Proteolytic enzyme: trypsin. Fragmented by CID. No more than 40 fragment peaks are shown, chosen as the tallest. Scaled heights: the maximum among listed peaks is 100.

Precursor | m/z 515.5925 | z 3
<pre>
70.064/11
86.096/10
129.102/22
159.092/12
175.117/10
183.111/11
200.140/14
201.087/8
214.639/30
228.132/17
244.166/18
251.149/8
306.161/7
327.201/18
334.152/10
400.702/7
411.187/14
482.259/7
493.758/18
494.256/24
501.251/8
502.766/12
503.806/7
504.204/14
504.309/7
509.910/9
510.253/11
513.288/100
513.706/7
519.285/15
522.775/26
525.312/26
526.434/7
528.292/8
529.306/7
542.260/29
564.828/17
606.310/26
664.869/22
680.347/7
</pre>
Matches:
* WFKPADEQDPRR [likely, 80%]
* other [unlikely, 20%]
Measured neutral mass: 1543.756 Da
Fragment assignments: immonium P 70.064, immonium W 159.092, y1 175.117, y3^2 214.639, a2 306.161, b2 334.152, y6^2 400.702, prec-NH3^3 509.910, y9^2 542.260, y10^2 606.310